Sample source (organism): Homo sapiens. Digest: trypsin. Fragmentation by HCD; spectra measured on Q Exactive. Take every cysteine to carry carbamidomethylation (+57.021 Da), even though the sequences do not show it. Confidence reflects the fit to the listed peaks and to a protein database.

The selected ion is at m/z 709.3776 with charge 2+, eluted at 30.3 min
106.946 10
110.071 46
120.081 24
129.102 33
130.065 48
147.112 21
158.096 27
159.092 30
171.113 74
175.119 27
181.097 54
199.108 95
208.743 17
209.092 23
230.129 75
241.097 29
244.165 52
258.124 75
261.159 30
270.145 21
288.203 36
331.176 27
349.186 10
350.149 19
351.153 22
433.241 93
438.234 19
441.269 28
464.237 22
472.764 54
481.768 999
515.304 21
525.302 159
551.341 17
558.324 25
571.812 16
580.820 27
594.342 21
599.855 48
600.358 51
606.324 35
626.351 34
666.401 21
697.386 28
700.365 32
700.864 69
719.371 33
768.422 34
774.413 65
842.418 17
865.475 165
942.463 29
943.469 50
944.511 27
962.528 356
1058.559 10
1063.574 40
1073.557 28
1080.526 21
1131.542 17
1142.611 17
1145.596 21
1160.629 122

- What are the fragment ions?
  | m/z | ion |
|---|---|
| 147.11 | y1+ +K |
| 244.17 | y2+ +P |
| 525.30 | y5+ +PPS |
| 626.35 | y6+ +T |
| 697.39 | y7+ +A |
| 768.42 | y8+ +A |
| 865.48 | y9+ +P |
| 433.24 | y9++ |
| 962.53 | y10+ +P |
| 481.77 | y10++ |
| 1063.57 | y11+ +T |
| 1160.63 | y12+ +P |
| 580.82 | y12++ |
| 258.12 | b2+ +WA |
| 129.10 | y1-H2O+ |
| 944.51 | y10-H2O+ |
| 472.76 | y10-H2O++ |
| 1142.61 | y12-H2O+ |
| 571.81 | y12-H2O++ |
| 230.13 | a2+ |
| 700.37 | precursor-H2O++ |
| 700.86 | precursor-NH3++ |
| 171.11 | PT-CO internal |
| 181.10 | PT-H2O internal |
| 199.11 | PT internal |
| 270.15 | APT internal |
| 438.23 | PPAAT internal |
| 159.09 | imm W |

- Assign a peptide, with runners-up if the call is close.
  WAPTPPAATPPSPK, secure

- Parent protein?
  Nascent polypeptide-associated complex subunit alpha, muscle-specific form (NACA, E9PAV3), residues 961 to 974.

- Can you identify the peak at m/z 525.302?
  The ion at m/z 525.302 is y5+, corresponding to the last 5 residues (PPSPK), charge 1+.

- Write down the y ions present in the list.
  y1, y2, y5, y6, y7, y8, y9, y10, y11 and y12.